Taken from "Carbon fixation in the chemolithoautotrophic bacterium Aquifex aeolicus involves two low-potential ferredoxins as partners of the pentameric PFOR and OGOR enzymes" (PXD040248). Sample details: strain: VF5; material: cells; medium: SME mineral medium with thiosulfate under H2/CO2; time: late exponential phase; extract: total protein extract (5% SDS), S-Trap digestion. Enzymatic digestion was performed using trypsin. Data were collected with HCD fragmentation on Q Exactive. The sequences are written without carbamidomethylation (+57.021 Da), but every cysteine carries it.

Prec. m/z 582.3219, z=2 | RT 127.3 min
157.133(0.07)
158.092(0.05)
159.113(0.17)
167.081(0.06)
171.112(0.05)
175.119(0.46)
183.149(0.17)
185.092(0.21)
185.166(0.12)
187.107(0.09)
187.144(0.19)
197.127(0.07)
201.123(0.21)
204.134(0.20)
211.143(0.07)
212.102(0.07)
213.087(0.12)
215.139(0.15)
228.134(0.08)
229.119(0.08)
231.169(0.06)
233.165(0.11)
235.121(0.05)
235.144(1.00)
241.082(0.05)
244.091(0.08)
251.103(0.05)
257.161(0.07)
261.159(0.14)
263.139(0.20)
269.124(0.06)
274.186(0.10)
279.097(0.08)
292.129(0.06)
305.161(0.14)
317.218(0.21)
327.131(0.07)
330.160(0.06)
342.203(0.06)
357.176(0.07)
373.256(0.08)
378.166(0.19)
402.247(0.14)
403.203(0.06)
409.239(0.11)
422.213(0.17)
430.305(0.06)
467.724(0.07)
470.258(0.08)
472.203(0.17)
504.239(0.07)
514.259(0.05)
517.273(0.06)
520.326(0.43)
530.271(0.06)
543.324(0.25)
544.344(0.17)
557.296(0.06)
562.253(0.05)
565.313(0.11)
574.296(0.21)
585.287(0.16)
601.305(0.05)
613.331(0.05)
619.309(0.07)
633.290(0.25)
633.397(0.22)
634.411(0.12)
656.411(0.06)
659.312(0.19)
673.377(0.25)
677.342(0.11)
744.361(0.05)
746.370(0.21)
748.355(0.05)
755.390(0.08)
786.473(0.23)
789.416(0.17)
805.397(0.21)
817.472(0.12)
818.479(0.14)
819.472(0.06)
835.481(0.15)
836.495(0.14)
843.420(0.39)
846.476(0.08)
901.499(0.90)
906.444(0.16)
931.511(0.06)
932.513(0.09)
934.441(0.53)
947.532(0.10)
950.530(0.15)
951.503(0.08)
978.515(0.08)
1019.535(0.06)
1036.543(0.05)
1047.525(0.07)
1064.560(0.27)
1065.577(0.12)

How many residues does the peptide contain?
Number of residues: 10.

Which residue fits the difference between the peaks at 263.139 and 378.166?
For a gap of 115.027, the match is aspartate (D), with residue mass 115.027.

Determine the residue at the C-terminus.
Lysine [K].

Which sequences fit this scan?
VYDLENILGK - 99%

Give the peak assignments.
  204.134 y2 +GK
  317.218 y3 +L
  430.305 y4 +I
  544.344 y5 +N
  786.473 y7 +LE
  901.499 y8 +D
  1064.560 y9 +Y
  263.139 b2 +VY
  378.166 b3 +D
  187.107 y2-17
  235.144 a2
  357.176 int. LEN
  470.258 int. LENI
  472.203 int. DLEN

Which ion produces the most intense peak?
Peak at m/z 235.144, assigned a2: the first 2 residues (VY), charge 1+, minus CO.

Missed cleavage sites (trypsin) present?
Missed cleavages: none.